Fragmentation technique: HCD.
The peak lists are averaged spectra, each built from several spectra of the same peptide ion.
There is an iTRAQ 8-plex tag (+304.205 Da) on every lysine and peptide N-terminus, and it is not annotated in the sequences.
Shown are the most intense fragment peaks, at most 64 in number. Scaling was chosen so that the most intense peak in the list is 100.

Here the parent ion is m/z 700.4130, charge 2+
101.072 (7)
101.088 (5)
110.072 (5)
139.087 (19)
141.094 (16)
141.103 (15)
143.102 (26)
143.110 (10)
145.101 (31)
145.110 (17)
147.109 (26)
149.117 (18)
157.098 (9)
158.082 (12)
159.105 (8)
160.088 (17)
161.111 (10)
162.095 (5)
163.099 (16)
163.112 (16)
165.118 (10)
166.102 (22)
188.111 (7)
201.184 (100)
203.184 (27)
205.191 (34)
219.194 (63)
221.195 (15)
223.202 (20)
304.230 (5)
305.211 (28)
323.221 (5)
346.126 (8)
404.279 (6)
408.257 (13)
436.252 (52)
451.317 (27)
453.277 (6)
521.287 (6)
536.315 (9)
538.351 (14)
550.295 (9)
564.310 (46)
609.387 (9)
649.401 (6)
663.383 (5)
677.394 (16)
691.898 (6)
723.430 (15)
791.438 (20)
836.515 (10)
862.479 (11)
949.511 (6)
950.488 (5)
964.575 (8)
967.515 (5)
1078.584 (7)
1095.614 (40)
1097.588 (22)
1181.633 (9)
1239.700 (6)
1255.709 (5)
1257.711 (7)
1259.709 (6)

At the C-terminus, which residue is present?
Lysine (K)

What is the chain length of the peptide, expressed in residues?
The peptide is 7 residues long.

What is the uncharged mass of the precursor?
Result 1398.811 Da; calc: (m/z − 1.00728) × 2.

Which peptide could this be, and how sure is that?
#1 MQINASK | secure, 99%

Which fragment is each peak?
451.32 -> y1 +K, 538.35 -> y2 +S, 609.39 -> y3 +A, 723.43 -> y4 +N, 836.52 -> y5 +I, 964.58 -> y6 +Q, 436.25 -> b1 +M, 564.31 -> b2 +Q, 677.39 -> b3 +I, 791.44 -> b4 +N, 862.48 -> b5 +A, 949.51 -> b6 +S, 408.26 -> a1, 536.32 -> a2, 649.40 -> a3, 691.90 -> p-17^2, 101.07 -> imm Q, 305.21 -> cleaved tag